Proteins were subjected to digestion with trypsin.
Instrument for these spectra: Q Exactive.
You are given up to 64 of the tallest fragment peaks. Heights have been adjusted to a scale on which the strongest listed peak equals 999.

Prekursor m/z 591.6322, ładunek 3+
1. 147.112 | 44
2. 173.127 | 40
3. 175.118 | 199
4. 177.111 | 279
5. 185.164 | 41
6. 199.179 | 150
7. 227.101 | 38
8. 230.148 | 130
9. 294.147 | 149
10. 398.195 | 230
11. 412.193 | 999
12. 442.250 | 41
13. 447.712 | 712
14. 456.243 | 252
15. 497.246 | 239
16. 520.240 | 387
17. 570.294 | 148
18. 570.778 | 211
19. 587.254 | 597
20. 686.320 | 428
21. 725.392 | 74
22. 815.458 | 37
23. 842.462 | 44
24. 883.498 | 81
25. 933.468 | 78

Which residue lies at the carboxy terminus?
K (lysine).

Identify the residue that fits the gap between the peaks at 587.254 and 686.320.
Between the peaks lies a gap of 99.066, matching valine (V), for which the residue mass is 99.068.

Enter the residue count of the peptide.
Number of residues: 14.

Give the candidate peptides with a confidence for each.
1. ERWDVHAVFLPEM(+15.99)K (0.99)

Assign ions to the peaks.
412.19 (b6²⁺), 447.71 (b7²⁺), 587.25 (b4), 686.32 (b5), 520.24 (y4), 456.24 (y4-CH4SO), 497.25 (b8²⁺), 570.78 (b9²⁺), 294.15 (y2), 570.29 (p-CH4SO³⁺), 230.15 (y2-CH4SO), 933.47 (y8-NH3), 147.11 (y1), 227.10 (int PE), 815.46 (y7-CH4SO)

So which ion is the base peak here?
The peak at m/z 412.193 belongs to b6²⁺, i.e. the first 6 residues (ERWDVH), charge 2+.